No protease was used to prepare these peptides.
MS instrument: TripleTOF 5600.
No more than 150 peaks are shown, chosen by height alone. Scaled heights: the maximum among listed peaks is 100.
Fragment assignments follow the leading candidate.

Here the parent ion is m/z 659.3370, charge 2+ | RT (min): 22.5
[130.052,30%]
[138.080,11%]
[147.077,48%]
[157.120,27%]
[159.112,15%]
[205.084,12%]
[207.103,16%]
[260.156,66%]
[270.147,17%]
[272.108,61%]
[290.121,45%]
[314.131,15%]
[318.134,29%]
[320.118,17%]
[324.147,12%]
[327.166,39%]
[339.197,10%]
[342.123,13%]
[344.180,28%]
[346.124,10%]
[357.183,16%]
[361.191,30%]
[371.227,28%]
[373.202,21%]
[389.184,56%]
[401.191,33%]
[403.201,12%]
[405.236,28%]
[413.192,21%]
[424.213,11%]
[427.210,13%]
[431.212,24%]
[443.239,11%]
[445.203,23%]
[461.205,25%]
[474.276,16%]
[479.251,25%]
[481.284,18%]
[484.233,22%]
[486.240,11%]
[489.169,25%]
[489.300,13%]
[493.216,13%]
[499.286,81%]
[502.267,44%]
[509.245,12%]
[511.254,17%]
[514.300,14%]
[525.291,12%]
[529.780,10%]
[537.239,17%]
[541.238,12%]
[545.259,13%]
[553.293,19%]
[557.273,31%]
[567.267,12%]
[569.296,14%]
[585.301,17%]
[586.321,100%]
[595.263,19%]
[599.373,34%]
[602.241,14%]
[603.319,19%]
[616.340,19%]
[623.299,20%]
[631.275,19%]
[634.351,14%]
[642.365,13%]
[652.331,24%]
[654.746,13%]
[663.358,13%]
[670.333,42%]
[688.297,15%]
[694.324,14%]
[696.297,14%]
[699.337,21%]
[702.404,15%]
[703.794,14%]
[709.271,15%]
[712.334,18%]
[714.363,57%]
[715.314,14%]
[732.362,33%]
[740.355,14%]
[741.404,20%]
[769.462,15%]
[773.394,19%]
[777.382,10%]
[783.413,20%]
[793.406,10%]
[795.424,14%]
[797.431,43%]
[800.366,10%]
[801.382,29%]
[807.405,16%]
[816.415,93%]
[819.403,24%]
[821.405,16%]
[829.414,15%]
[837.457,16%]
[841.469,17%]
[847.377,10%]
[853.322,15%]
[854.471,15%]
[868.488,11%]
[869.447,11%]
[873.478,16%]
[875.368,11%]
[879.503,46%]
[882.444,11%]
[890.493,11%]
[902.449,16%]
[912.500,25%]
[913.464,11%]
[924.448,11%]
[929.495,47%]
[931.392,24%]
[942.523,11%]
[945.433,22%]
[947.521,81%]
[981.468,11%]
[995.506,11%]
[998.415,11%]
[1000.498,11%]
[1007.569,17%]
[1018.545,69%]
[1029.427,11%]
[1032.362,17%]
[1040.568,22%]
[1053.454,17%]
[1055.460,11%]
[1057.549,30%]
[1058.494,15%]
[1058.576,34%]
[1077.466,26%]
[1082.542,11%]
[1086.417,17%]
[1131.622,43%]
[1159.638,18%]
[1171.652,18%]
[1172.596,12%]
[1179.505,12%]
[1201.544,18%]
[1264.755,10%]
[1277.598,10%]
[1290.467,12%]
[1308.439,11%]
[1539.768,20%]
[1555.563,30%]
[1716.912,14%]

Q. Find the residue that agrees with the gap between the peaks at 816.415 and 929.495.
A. The gap amounts to 113.080; the matching residue is leucine or isoleucine (L/I) at residue mass 113.084.

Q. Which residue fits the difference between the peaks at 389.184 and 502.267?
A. Delta = 113.083; match: leucine or isoleucine (L/I) (residue mass 113.084).

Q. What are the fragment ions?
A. 147.077 is y1 | 260.156 is y2 | 499.286 is y5 | 586.321 is y6 | 816.415 is y8 | 929.495 is y9 | 1159.638 is y11 | 290.121 is b3 | 389.184 is b4 | 502.267 is b5 | 603.319 is b6 | 732.362 is b7 | 819.403 is b8 | 1058.494 is b11 | 130.052 is y1-NH3 | 569.296 is y6-NH3 | 912.500 is y9-NH3 | 272.108 is b3-H2O | 585.301 is b6-H2O | 714.363 is b7-H2O | 801.382 is b8-H2O | 361.191 is a4 | 474.276 is a5 | 314.131 is int(ESP) | 318.134 is int(TES) | 327.166 is int(SPAA) | 344.180 is int(ITE) | 431.212 is int(ITES)

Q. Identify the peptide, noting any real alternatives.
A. ASMVITESPAALQ (0.99)

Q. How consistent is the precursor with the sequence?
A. The error is -3.9 ppm relative to the theoretical m/z of 659.3396.

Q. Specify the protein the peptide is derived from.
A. Stomatin (STOM, P27105), residues 237 to 249.

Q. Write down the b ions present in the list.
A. b3, b4, b5, b6, b7, b8 and b11.

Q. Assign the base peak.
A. The ion y6 gives the peak at m/z 586.321; it corresponds to the last 6 residues (SPAALQ), charge 1+.